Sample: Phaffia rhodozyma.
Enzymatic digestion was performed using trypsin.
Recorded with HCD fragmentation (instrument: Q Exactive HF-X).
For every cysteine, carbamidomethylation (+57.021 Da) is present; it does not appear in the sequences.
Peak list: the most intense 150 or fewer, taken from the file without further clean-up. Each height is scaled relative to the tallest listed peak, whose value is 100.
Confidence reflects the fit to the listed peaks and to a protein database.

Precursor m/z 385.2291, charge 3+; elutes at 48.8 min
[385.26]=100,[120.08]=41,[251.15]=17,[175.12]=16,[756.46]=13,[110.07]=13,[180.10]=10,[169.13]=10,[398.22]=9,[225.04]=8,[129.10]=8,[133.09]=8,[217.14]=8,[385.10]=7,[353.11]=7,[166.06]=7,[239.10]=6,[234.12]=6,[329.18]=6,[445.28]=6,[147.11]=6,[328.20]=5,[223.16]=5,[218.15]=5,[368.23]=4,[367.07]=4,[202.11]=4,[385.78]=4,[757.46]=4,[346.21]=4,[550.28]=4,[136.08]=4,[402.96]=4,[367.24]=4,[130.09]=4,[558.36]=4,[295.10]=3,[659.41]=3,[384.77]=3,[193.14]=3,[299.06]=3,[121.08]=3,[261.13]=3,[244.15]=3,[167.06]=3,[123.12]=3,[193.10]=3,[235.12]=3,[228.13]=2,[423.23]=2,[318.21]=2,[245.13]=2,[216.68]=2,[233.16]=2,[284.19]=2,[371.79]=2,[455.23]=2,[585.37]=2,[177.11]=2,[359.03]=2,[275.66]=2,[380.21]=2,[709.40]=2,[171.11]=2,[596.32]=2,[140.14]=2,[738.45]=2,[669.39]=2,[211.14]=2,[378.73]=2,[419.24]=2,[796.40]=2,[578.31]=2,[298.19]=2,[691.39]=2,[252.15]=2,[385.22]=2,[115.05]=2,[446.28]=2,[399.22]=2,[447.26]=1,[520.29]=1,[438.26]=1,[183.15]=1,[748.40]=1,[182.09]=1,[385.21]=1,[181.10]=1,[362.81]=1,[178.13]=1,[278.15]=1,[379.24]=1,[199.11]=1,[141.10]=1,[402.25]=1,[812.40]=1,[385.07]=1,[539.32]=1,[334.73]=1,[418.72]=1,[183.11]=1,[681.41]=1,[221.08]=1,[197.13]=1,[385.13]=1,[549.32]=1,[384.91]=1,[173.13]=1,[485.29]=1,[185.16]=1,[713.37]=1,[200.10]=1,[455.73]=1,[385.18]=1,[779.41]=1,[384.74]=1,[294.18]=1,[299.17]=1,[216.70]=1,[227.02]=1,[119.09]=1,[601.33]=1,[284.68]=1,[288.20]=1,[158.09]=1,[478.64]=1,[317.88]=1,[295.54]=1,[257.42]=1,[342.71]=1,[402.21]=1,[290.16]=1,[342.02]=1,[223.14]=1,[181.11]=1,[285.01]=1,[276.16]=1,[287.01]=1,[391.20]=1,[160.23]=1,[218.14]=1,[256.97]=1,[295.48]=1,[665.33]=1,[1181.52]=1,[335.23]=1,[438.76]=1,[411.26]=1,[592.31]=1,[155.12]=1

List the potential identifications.
FLHPTLVQAK [99%]

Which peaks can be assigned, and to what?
[(120.08, "Imm-F"), (756.46, "y7"), (110.07, "Imm-H"), (398.22, "b3"), (129.10, "y1-H2O"), (329.18, "y3-NH3"), (445.28, "y4"), (147.11, "y1"), (328.20, "y3-H2O"), (218.15, "y2"), (757.46, "y7 13C"), (346.21, "y3"), (130.09, "y1-NH3"), (558.36, "y5"), (659.41, "y6"), (121.08, "Imm-F 13C"), (233.16, "a2"), (380.21, "b3-H2O"), (709.40, "b6"), (596.32, "b5"), (738.45, "y7-H2O"), (378.73, "y7^2"), (578.31, "b5-H2O"), (691.39, "b6-H2O"), (446.28, "y4 13C"), (399.22, "b3 13C"), (447.26, "y8^2"), (438.26, "y8-H2O^2"), (379.24, "y7^2 13C"), (539.32, "internal PTLVQ"), (681.41, "a6"), (299.17, "internal VQA"), (223.14, "y4^2"), (438.76, "y8-H2O^2 13C"), (411.26, "internal PTLV")]

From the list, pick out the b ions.
b3, b5 and b6.

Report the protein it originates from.
ATP-dependent RNA helicase DBP9 (A0A0F7SLI6), residues 30 to 39.